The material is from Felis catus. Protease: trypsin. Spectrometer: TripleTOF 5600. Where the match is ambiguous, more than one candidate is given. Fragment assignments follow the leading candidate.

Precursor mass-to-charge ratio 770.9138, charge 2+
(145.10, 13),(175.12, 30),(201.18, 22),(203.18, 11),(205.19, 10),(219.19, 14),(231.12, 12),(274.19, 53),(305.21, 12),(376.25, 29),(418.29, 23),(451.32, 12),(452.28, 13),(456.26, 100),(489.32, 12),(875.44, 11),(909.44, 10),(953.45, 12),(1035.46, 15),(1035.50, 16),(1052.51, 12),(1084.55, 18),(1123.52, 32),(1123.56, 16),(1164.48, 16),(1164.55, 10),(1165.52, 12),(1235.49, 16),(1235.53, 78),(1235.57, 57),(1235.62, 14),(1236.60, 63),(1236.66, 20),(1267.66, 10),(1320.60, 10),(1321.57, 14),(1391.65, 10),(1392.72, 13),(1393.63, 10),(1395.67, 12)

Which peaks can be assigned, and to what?
274.19	y2
1123.52	y10
175.12	y1
418.29	b1
1035.46	y9-NH3
1052.51	y9
953.45	y8
1267.66	b9

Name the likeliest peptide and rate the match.
(itraq8)-IAVAQYSDDVR
Confidence: 99%

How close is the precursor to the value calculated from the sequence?
The theoretical value, m/z 770.9173, yields a relative error of -4.5 ppm.

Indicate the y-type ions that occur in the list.
y1, y2, y8, y9 and y10.

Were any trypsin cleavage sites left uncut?
Missed cleavages: none.